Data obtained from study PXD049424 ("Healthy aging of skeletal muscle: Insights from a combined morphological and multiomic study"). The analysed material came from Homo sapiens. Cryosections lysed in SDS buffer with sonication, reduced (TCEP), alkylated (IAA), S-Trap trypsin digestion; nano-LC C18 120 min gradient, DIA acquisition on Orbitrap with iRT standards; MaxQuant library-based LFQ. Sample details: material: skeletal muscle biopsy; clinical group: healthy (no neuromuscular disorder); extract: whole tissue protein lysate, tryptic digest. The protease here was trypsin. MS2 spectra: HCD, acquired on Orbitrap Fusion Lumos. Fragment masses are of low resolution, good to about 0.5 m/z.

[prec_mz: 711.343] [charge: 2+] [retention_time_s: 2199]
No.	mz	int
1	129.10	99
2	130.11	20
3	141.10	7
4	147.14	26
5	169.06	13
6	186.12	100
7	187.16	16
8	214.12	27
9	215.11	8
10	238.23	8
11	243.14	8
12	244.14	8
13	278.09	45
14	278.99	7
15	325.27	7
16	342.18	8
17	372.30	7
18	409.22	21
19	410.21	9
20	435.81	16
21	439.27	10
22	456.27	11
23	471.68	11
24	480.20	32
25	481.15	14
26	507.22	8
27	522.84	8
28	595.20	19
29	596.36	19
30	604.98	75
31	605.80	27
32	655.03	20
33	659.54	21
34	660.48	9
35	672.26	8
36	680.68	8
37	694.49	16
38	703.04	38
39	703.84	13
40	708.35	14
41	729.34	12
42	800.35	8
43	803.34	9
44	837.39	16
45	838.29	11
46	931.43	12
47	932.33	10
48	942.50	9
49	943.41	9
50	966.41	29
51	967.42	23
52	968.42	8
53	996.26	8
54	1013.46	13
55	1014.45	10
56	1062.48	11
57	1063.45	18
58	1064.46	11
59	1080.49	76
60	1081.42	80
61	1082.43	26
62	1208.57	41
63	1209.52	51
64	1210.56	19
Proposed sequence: NVKNEELDAMMK
P(correct): 99%
Alternative assignments: nothing close
Mods: none
Calculated monoisotopic mass: 1420.6690 Da
Share of listed intensity explained: 57%
Bond coverage: 10 of 11
Source protein: Myosin regulatory light chain 11 (MYL11, Q96A32)
Residues: 61-72
Protein's organism: Homo sapiens
Measured neutral mass: 1420.671 Da
Peak assignments: 129.10: y1-H2O, 147.14: y1, 186.12: a2, 214.12: b2, 278.09: y2, 325.27: b3-NH3, 342.18: b3, 409.22: y3, 439.27: b4-NH3, 456.27: b4, 471.68: b8 2+, 480.20: y4, 481.15: y4 13C, 507.22: b9 2+, 595.20: y5, 604.98: y10 2+, 708.35: y6, 837.39: y7, 942.50: b8, 966.41: y8, 967.42: y8 13C, 1013.46: b9, 1014.45: b9 13C, 1062.48: y9-H2O, 1063.45: y9-NH3, 1064.46: y9-NH3 13C, 1080.49: y9, 1208.57: y10